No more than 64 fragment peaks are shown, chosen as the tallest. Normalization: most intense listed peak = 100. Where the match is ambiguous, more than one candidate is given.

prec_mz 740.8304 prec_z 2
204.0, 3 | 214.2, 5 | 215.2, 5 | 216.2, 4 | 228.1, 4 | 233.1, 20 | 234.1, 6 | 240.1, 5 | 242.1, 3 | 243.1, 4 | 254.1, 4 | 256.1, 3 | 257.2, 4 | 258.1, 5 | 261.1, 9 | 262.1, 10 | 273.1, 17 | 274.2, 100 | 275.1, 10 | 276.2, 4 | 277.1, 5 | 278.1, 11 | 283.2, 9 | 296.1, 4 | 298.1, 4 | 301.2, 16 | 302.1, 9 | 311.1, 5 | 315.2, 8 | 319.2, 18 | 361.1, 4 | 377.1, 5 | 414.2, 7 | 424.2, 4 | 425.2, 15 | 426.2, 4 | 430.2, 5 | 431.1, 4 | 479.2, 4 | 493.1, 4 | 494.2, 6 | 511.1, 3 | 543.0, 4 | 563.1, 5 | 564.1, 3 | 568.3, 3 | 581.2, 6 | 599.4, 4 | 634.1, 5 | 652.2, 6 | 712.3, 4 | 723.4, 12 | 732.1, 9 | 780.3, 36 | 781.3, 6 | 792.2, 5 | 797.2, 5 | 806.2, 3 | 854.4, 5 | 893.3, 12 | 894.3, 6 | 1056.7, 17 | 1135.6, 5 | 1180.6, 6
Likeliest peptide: YNM[+15.9949]YLGAAFDGSR, 0.99
Molecular formula: C65H93N17O21S
Precursor error: +0.7 ppm
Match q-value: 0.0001
Residues whose order the peaks leave open: Y1-N2, F9-D10, S12-R13
Assignments: 261.1 (b2-NH3) | 262.1 (y2) | 278.1 (b2) | 301.2 (y3-H2O) | 319.2 (y3) | 425.2 (b3) | 426.2 (b3 iso1) | 581.2 (y5) | 652.2 (y6) | 723.4 (y7) | 732.1 (parent-H2O^2+) | 780.3 (y8) | 781.3 (y8 iso1) | 893.3 (y9) | 894.3 (y9 iso1) | 1056.7 (y10)

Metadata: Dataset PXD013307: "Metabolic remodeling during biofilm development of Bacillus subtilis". The sample was taken from Bacillus subtilis subsp. subtilis NCIB 3610 = ATCC 6051 = DSM 10. Sample conditions: strain: NCIB 3610; material: pellicle biofilm cells; time: 32 h. Digestion was done with trypsin. The spectra were recorded with HCD fragmentation. Expect fragment mass errors of up to 0.5 m/z.